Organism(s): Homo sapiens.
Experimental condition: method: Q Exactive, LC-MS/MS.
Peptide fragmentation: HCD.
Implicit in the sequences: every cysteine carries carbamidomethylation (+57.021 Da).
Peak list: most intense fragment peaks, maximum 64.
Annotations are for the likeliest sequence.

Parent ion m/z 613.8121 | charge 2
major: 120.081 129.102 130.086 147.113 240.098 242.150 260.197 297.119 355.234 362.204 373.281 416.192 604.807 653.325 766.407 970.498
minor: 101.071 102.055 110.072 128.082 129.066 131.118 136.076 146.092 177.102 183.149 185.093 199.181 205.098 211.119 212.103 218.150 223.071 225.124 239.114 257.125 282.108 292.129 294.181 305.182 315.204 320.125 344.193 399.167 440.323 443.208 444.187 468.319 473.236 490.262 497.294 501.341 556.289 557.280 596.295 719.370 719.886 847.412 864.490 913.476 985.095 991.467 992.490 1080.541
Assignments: 101.071 = a1, 120.081 = F immonium, 129.102 = y1-H2O, 130.086 = y1-NH3, 136.076 = Y immonium, 147.113 = y1, 177.102 = int. GF-CO, 205.098 = int. GF, 218.150 = y2, 239.114 = b2-H2O, 240.098 = b2-NH3, 257.125 = b2, 292.129 = int. YQ, 297.119 = b3-NH3, 305.182 = y3, 344.193 = y4-H2O, 362.204 = y4, 443.208 = b4-H2O, 444.187 = b4-NH3, 473.236 = y5-NH3, 490.262 = y5, 556.289 = b5-H2O, 604.807 = precursor-H2O++, 653.325 = y6, 766.407 = y7, 847.412 = b7-H2O, 913.476 = y8, 970.498 = y9, 991.467 = b9-H2O, 1080.541 = y10-H2O
Rank 1: QQGFIYQGSAK
Match probability: 99%
Modified residues: none | Formula: C55H83N15O17 | Monoisotopic mass: 1225.6091 Da | Error: +0.4 ppm | Intensity explained: 57% | Backbone bonds with an ion: 9 of 10 | Source protein: Protein-glutamine gamma-glutamyltransferase 2 (TGM2, P21980) | Protein positions: 163-173 | Measured neutral mass: 1225.610 Da